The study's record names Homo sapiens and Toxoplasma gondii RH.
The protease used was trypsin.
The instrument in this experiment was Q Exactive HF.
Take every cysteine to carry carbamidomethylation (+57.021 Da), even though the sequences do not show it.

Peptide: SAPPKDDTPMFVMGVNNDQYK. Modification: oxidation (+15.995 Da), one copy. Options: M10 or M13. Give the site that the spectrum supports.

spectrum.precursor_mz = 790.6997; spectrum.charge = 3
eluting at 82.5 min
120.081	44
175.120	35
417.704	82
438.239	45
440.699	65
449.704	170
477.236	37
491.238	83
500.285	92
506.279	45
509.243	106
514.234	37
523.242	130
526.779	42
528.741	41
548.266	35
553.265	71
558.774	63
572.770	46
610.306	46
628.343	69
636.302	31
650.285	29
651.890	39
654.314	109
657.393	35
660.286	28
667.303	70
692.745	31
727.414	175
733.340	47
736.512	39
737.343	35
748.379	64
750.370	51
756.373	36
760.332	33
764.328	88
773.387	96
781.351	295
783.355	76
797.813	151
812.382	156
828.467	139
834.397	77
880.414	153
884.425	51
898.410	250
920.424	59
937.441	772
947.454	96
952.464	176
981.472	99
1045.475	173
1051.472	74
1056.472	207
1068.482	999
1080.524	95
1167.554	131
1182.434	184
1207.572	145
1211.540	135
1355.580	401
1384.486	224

Putting the modification on M10 matches b10 at 1056.472, y9 at 1068.482 and y10 at 1167.554; putting it on M13 does not. Result: site M10, SAPPKDDTPM[Oxidation]FVMGVNNDQYK.

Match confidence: 98%
Assignments: 120.081 (immonium F) | 438.239 (y3) | 491.238 (int(PM[Oxidation]FV)) | 528.741 (b10^2+) | 553.265 (y4) | 650.285 (y5-17) | 654.314 (int(PPKDDT)) | 667.303 (y5) | 764.328 (y6-17) | 781.351 (y6) | 812.382 (b8) | 880.414 (y7) | 920.424 (y8-17) | 937.441 (y8) | 1056.472 (b10) | 1068.482 (y9) | 1167.554 (y10)